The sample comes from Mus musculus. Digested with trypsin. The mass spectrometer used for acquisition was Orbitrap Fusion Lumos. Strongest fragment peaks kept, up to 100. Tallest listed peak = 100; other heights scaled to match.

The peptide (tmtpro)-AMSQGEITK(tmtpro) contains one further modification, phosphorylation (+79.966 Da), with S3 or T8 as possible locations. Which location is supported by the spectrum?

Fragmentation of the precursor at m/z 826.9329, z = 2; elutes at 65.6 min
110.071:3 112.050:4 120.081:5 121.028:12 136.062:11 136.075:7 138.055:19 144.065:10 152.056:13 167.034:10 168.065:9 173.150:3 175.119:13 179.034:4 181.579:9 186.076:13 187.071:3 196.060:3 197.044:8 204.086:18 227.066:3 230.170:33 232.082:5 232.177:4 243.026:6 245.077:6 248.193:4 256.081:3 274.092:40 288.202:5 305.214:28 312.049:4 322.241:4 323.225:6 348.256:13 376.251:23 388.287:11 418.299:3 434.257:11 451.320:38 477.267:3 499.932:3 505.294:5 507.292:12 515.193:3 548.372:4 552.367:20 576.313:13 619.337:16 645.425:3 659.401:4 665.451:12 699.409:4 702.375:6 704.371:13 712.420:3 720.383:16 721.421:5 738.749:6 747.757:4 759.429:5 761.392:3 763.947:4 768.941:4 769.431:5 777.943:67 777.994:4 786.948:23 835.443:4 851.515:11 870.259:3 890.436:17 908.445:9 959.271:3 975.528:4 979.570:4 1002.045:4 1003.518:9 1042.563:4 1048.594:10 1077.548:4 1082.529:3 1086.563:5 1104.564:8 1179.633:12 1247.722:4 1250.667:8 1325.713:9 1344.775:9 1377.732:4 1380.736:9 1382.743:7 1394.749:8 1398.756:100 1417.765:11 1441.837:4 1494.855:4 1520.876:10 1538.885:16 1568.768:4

The peptide is (tmtpro)-AMS(ph)QGEITK(tmtpro), with the modification on S3. Ion evidence (y2 at 552.367, y3 at 665.451 and y5 at 851.515) fits S3, not T8.

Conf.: 0.99
Fragment ions:
m/z 451.320: y1
m/z 552.367: y2
m/z 665.451: y3
m/z 851.515: y5
m/z 979.570: y6
m/z 376.251: b1
m/z 507.292: b2
m/z 1048.594: y7-98
m/z 1179.633: y8-98
m/z 576.313: b3-98
m/z 704.371: b4-98
m/z 761.392: b5-98
m/z 890.436: b6-98
m/z 1003.518: b7-98
m/z 1104.564: b8-98
m/z 348.256: a1
m/z 777.943: prec-98^2+
m/z 305.214: intact tag